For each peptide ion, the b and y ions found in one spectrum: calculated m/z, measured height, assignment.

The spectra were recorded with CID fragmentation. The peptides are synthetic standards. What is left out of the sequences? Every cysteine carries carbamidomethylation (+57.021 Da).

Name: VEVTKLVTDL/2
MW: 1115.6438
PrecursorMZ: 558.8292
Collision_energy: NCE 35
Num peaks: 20
229.118 41 b2
247.129 10 y2
279.168 3 b5(2+)
328.187 10 b3
348.177 25 y3
385.245 3 b7(2+)
429.234 15 b4
435.768 3 b8(2+)
444.774 10 y8(2+)
447.245 8 y4
493.282 59 b9(2+)
509.295 20 y9(2+)
670.413 8 b6
688.424 15 y6
769.482 53 b7
789.472 37 y7
870.529 20 b8
888.540 100 y8
985.556 15 b9
1017.583 3 y9

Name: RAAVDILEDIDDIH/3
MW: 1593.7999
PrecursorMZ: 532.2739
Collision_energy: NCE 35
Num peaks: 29
156.077 2 y1
269.161 7 y2
306.653 7 y5(2+)
313.685 2 b6(2+)
364.167 14 y6(2+)
370.227 23 b7(2+)
384.188 12 y3
398.251 1 b4
428.688 13 y7(2+)
434.748 63 b8(2+)
485.230 13 y8(2+)
492.261 73 b9(2+)
499.215 100 y4
513.278 10 b5
548.803 42 b10(2+)
599.285 1 y10(2+)
606.317 20 b11(2+)
612.299 35 y5
626.362 20 b6
648.820 2 y11(2+)
663.830 7 b12(2+)
684.338 3 y12(2+)
719.857 6 y13(2+)
720.372 10 b13(2+)
727.326 88 y6
739.446 25 b7
856.368 18 y7
868.489 11 b8
983.516 15 b9

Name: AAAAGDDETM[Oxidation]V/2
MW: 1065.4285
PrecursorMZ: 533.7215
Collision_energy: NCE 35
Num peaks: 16
214.119 11 b3
265.122 16 y2
285.156 10 b4
342.177 4 b5
366.169 23 y3
457.204 33 b6
495.212 6 y4
572.231 8 b7
610.239 29 y5
701.274 19 b8
725.266 10 y6
782.287 22 y7
802.321 27 b9
853.324 30 y8
924.362 4 y9
949.357 100 b10

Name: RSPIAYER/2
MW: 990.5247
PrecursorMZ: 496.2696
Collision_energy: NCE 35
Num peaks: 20
175.119 80 y1
227.642 2 b4(2+)
244.140 15 b2
263.161 2 b5(2+)
269.635 29 y4(2+)
304.162 17 y2
341.193 7 b3
344.692 2 b6(2+)
374.703 17 y6(2+)
409.214 10 b7(2+)
418.219 7 y7(2+)
454.277 20 b4
467.225 32 y3
525.314 34 b5
538.262 15 y4
651.346 5 y5
688.378 37 b6
748.399 61 y6
817.420 100 b7
835.431 59 y7

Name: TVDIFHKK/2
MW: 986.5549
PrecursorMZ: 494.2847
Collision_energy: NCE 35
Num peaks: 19
147.113 7 y1
201.123 31 b2
275.208 10 y2
280.171 1 y4(2+)
316.150 24 b3
336.713 3 y5(2+)
357.184 5 b6(2+)
394.227 65 y6(2+)
412.267 13 y3
421.232 4 b7(2+)
429.234 13 b4
443.761 17 y7(2+)
559.335 24 y4
576.303 3 b5
672.419 21 y5
713.362 16 b6
787.446 100 y6
841.457 25 b7
886.515 1 y7

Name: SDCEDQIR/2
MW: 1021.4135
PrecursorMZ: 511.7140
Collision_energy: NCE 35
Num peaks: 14
175.119 15 y1
203.066 6 b2
288.203 13 y2
363.097 9 b3
410.685 100 y6(2+)
416.262 11 y3
468.198 8 y7(2+)
492.139 10 b4
531.289 24 y4
607.166 6 b5
660.331 29 y5
735.225 6 b6
820.362 25 y6
848.309 10 b7

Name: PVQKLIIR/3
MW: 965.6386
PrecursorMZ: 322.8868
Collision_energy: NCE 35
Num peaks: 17
175.119 10 y1
197.128 20 b2
201.147 7 y3(2+)
227.145 16 b4(2+)
257.689 35 y4(2+)
283.687 46 b5(2+)
288.203 80 y2
325.187 3 b3
340.229 11 b6(2+)
385.766 28 y6(2+)
396.771 1 b7(2+)
401.287 91 y3
435.300 100 y7(2+)
453.282 25 b4
514.371 22 y4
566.366 3 b5
642.466 4 y5

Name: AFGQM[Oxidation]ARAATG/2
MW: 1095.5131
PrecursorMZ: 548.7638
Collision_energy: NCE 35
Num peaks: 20
177.087 9 y2
219.113 5 b2
248.124 1 y3
319.161 1 y4
389.687 2 b7(2+)
404.193 3 b4
411.200 5 y8(2+)
425.205 7 b8(2+)
439.711 21 y9(2+)
460.724 44 b9(2+)
475.262 15 y5
511.248 100 b10(2+)
513.245 7 y10(2+)
622.265 5 b6
693.335 10 y7
778.366 11 b7
821.393 3 y8
849.404 7 b8
878.415 22 y9
920.441 41 b9

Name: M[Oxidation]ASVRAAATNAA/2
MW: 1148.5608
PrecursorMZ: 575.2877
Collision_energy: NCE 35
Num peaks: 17
275.135 2 y3
376.183 5 y4
387.700 2 b8(2+)
405.180 2 b4
438.224 3 b9(2+)
447.220 5 y5
495.245 24 b10(2+)
518.257 3 y6
530.764 100 b11(2+)
561.281 3 b5
632.318 2 b6
703.356 9 b7
745.395 5 y8
774.393 12 b8
875.440 9 b9
931.496 1 y10
989.483 3 b10

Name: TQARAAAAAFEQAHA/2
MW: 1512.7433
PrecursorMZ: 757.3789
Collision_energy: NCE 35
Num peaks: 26
227.114 8 y2
298.151 5 y3
426.210 4 y4
480.257 2 b10(2+)
528.289 5 b5
529.257 1 y11(2+)
544.778 3 b11(2+)
555.252 10 y5
599.326 5 b6
607.307 3 y12(2+)
608.807 6 b12(2+)
644.326 17 b13(2+)
670.363 11 b7
702.321 15 y6
712.855 69 b14(2+)
741.400 14 b8
773.358 9 y7
812.437 25 b9
844.395 9 y8
915.432 5 y9
959.506 26 b10
986.469 6 y10
1088.548 30 b11
1213.607 1 y12
1216.607 28 b12
1287.644 100 b13

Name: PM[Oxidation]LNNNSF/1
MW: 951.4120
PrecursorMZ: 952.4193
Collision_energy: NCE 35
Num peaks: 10
358.180 27 b3
367.161 2 y3
472.222 54 b4
481.204 6 y4
586.265 60 b5
595.247 24 y5
700.308 100 b6
708.331 83 y6
787.340 65 b7
855.367 14 y7

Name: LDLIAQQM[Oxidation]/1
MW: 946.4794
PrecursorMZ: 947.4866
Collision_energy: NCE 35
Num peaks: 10
294.112 16 y2
342.202 9 b3
422.170 24 y3
455.286 8 b4
493.208 81 y4
526.324 12 b5
606.292 21 y5
654.382 54 b6
719.376 22 y6
782.441 100 b7

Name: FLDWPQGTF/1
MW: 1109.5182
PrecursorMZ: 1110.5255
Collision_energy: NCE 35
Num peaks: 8
549.267 100 y5
562.266 3 b4
659.319 4 b5
735.346 20 y6
787.377 9 b6
844.399 7 b7
850.373 3 y7
945.446 37 b8